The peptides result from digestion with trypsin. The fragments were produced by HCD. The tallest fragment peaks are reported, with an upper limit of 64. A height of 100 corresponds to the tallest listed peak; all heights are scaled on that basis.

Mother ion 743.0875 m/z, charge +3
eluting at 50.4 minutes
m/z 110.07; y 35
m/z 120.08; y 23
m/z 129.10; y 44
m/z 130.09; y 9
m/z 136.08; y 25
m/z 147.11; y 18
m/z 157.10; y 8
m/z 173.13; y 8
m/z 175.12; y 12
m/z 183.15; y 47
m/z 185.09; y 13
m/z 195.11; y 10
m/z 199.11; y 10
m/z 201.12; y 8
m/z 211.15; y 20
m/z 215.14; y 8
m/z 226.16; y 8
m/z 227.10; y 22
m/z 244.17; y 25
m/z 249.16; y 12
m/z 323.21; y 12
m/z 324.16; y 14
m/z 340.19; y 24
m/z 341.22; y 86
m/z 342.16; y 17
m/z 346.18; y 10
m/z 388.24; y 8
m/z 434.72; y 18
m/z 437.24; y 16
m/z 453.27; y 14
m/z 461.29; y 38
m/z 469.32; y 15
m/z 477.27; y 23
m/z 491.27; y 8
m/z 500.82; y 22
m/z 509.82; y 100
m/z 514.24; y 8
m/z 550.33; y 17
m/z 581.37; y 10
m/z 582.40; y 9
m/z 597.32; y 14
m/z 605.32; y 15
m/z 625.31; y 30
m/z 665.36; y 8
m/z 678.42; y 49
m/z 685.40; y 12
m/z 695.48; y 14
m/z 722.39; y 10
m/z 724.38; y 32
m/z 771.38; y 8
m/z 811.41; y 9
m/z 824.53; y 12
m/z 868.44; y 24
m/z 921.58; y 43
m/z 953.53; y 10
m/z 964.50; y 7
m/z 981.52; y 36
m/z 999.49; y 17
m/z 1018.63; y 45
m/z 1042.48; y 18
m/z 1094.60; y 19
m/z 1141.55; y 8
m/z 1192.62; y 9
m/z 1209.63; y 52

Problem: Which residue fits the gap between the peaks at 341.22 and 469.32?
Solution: The spacing comes out at 128.10. That corresponds to lysine (K), residue mass 128.09.

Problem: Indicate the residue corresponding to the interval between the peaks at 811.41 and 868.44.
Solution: With a residue mass of 57.02, glycine (G) matches the gap of 57.03.

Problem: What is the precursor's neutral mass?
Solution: The value is 2226.241 Da, the product of (m/z − 1.00728) and 3.

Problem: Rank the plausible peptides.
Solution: PIYNHVSGLLDPPELIKPPK (confidence 99%)

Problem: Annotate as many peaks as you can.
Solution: 509.82: y9^2, 341.22: y3, 1209.63: b11, 678.42: internal PPELIK, 183.15: a2, 1018.63: y9, 129.10: y1-H2O, 921.58: y8, 461.29: y8^2, 981.52: b9, 110.07: imm(H), 724.38: b6, 625.31: b5, 136.08: imm(Y), 244.17: y2, 868.44: b8, 340.19: internal PEL, 227.10: internal PE, 500.82: y9-H2O^2, 211.15: b2, 1094.60: b10, 434.72: b8^2, 147.11: y1, 550.33: internal PPELI, 437.24: internal PPEL, 469.32: y4, 605.32: b11^2, 597.32: a5, 453.27: internal PELI, 695.48: y6, 824.53: y7, 323.21: y3-H2O, 195.11: internal PP, 199.11: internal PE-CO, 953.53: a9, 811.41: b7, 130.09: y1-NH3, 582.40: y5, 226.16: y2-H2O, 491.27: b9^2, 514.24: internal YNHV, 964.50: b9-NH3

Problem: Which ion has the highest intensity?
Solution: The ion y9^2 accounts for m/z 509.82: the last 9 residues (PPELIKPPK), charge 2+.

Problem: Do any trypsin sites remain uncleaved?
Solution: No site was missed.

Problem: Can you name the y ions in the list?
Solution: y1, y2, y3, y4, y5, y6, y7, y8 and y9.

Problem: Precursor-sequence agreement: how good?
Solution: The calculated m/z comes out at 743.0877, for an error of -0.3 ppm.